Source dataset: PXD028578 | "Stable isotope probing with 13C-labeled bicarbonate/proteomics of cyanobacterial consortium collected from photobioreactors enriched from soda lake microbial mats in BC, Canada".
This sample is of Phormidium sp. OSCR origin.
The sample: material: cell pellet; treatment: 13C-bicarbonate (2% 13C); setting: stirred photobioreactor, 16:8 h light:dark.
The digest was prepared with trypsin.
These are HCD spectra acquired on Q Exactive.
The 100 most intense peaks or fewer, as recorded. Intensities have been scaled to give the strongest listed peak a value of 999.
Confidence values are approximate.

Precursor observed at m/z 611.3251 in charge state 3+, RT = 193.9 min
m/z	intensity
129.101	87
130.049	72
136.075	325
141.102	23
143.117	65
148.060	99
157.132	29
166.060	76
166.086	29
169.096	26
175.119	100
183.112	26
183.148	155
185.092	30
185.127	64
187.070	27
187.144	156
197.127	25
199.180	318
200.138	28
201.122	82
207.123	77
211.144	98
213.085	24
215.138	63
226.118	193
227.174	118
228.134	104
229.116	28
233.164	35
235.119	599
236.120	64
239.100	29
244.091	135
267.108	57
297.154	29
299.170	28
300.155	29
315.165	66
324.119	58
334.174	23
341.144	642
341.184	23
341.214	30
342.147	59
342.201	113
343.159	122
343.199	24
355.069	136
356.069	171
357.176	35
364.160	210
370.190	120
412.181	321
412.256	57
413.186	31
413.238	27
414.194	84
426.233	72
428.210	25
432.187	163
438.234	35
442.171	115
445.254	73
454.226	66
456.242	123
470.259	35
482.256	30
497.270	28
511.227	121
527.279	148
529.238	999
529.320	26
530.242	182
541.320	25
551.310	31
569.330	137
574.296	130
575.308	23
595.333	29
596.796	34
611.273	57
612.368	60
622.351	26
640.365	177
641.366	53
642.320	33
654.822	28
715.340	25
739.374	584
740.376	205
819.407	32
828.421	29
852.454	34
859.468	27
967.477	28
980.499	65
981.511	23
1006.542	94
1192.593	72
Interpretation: LLDAGVAPQDIPLPHEF
ID confidence: very high
Modified residues: none | Mass error: +1.0 ppm | Neutral mass: 1830.953 Da | Termini: one end was not made by the enzyme | Order taken from the database: P8-Q9, H15-E16
Annotated peaks:
y4	529.238
PQD internal	341.144
y6	739.374
APQD internal	412.181
a2	199.180
PHE internal	364.160
y6 isotope	740.376
y4 isotope	530.242
b7	640.365
y3	432.187
b6	569.330
DAG internal	244.091
PLPHE internal	574.296
DAGV internal	343.159
y4-H2O	511.227
y6 2+	370.190
b2	227.174
b3	342.201
AGV internal	228.134
PLPH internal	445.254
y10	1192.593
PQDI internal	454.226
b10	980.499
a7	612.368
PQD internal isotope	342.147
b7 isotope	641.366
QDI internal	357.176
b5	470.259
y10 2+	596.796
y7	852.454
y5	642.320
APQD internal isotope	413.186
b6-H2O	551.310
LDA internal	300.155
y1	166.086
APQ internal	297.154
AGVA internal	299.170
y8	967.477
b4	413.238
b7-H2O	622.351